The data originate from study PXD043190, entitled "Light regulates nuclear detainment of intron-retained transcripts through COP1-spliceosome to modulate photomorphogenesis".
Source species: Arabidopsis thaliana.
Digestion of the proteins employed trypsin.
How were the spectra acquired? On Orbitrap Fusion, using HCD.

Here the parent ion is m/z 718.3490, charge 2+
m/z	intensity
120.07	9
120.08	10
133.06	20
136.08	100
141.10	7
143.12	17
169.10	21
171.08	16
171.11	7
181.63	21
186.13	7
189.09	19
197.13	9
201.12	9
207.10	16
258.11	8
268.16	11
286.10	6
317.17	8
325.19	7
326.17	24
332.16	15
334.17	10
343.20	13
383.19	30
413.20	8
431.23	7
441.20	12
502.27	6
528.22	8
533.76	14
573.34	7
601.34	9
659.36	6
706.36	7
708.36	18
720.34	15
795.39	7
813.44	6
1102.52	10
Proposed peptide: GIYPAVDPLDSTST
Probability correct: 0.99
PTMs: none
Monoisotopic mass: 1434.6878 Da
Share of listed intensity explained: 66%
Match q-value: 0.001
Protein match: ATP synthase subunit beta, chloroplastic (atpB, P19366)
Residues: 360-373
Organism: Arabidopsis thaliana
Precursor neutral mass: 1434.683 Da
Peptide ends: one end was not made by the enzyme
Stretches of unproven order: G1-I2, P8-T12
Marked peaks:
- imm. Y, 136.08
- internal-PAVD, 383.19
- internal-DPL, 326.17
- internal-PA, 169.10
- y2-H2O+, 189.09
- a2+, 143.12
- y2+, 207.10
- y7+, 720.34
- internal-YPA, 332.16
- internal-DPLD, 441.20
- internal-PAV, 268.16
- y11+, 1102.52
- b3+, 334.17
- b6+, 601.34
- y1+, 120.07
- internal-PLDS, 413.20
- a6+, 573.34
- b4+, 431.23
- b2+, 171.11
- internal-PA-CO, 141.10
- b8-H2O+, 795.39
- b5+, 502.27